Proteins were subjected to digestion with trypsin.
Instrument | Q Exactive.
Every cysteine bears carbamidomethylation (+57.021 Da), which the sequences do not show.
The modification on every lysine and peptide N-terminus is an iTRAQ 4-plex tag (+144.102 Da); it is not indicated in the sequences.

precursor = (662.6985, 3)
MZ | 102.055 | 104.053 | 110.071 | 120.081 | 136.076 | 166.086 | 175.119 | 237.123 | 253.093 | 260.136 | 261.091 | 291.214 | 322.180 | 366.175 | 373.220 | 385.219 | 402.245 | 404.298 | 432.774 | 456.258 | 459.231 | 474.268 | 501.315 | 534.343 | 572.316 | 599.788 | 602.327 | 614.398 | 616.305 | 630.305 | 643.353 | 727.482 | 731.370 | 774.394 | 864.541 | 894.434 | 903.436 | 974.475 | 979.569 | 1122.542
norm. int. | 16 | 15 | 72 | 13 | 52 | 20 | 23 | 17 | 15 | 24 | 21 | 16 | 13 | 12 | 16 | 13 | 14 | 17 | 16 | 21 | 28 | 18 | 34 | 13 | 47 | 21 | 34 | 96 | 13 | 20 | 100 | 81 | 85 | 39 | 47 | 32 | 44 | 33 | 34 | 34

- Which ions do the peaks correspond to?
  614.398 (y5+) | 731.370 (b5+) | 727.482 (y6+) | 110.071 (immonium H) | 136.076 (immonium Y) | 864.541 (y7+) | 1122.542 (b8+) | 501.315 (y4+) | 602.327 (b4+) | 979.569 (y8+) | 894.434 (b6+) | 260.136 (b1+) | 175.119 (y1+) | 456.258 (b3-H2O+) | 630.305 (b9++) | 474.268 (b3+) | 432.774 (y7++) | 102.055 (immonium E) | 373.220 (b2+) | 253.093 (int. DH) | 402.245 (y3+) | 385.219 (y3-NH3+) | 366.175 (int. LDH)

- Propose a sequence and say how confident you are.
  DLTQEYLDHLLVNLR, probability 99%

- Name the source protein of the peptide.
  Adenylate kinase 7 (Ak7, Q9D2H2), residues 205 to 219.

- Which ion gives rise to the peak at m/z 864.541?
  The ion y7+ gives the peak at m/z 864.541; it corresponds to the last 7 residues (HLLVNLR), charge 1+.

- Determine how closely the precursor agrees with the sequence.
  Calculation gives m/z 662.6974, hence an error of +1.7 ppm.

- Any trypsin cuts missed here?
  It has none.